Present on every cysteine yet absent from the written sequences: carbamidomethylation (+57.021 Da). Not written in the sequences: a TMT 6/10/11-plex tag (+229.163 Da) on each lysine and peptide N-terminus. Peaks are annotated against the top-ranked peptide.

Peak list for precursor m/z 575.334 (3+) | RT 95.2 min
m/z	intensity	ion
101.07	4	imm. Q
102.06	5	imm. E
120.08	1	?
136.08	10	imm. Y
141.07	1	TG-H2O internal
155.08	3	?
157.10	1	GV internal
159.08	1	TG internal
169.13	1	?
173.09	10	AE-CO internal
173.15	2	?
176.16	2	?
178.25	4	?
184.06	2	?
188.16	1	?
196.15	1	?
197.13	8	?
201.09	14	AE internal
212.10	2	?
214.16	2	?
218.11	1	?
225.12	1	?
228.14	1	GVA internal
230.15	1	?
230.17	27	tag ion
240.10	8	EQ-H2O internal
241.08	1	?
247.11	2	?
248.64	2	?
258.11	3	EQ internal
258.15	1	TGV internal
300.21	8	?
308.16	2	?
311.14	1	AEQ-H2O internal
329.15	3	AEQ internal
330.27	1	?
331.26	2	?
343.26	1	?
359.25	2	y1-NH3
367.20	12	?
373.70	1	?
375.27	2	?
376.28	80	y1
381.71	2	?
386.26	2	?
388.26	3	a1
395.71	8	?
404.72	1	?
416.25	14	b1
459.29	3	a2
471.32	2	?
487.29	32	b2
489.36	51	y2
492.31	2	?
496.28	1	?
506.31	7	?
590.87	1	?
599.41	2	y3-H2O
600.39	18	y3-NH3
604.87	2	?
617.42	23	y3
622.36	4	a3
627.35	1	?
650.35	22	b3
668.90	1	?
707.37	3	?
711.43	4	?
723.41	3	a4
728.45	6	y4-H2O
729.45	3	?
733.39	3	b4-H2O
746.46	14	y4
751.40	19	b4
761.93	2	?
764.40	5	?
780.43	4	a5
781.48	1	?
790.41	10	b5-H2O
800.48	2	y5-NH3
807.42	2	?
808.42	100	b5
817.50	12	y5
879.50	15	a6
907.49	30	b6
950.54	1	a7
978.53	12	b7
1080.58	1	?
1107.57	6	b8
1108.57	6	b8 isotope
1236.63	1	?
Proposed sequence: WAYTGVAEQLK
Match confidence: 99%
Other candidates: none close
PTMs: only the fixed ones; Chemical formula: C75[13C]8H128N16[15N]2O21; Matched intensity: 83%; Bond coverage: 10 of 10; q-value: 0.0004; Species: Desulfitobacterium hafniense; Neutral mass: 1722.980 Da

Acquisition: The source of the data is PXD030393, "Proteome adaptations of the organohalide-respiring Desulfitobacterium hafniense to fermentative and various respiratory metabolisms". This one is from Desulfitobacterium hafniense DCB-2. The sample: strain: DCB-2; material: cells; extract: OFF-Gel peptide fraction; fraction: 06. The protease used was trypsin. Acquired on Orbitrap Fusion Lumos with HCD.